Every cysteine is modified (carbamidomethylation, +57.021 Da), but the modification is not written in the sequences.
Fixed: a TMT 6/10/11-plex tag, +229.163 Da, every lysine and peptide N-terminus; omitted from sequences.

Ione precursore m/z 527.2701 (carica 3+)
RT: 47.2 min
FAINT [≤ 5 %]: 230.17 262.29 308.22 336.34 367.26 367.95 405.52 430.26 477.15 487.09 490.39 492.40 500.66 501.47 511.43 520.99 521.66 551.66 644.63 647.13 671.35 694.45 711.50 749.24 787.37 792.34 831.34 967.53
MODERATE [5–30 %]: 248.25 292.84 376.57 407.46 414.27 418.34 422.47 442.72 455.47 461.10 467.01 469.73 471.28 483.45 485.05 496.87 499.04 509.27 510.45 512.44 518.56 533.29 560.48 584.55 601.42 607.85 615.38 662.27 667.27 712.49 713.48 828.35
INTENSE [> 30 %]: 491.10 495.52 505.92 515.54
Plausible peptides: {"QLISCSEDGSVR": "99%"}
Modifications: only the fixed ones; Chemical formula: C61[13C]4H111N18[15N]O24S; Calculated monoisotopic mass: 1578.7875 Da; Intensity explained: 16%; Backbone bonds with an ion: 6 of 11; Protein's organism: Homo sapiens; Measured neutral mass: 1578.788 Da; Order taken from the database: Q1-L2, C5-S6, G9-R12
Peak assignments:
y4 418.34
b2 471.28
y9^2 499.04
b7-18^2 515.54
y5 533.29
b3 584.55
y6 662.27
b4 671.35

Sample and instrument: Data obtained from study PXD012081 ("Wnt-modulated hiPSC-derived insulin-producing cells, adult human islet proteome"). The material is from Homo sapiens. Sample details: run type: fraction series; material: hiPSC-derived pancreatic endocrine cells and adult pancreatic islets (mixed in TMT pool); extract: basic pH reversed-phase peptide fraction. Proteins were cut into peptides with trypsin. Spectra were recorded on Orbitrap Fusion using CID fragmentation. Expect fragment mass errors of up to 0.5 m/z.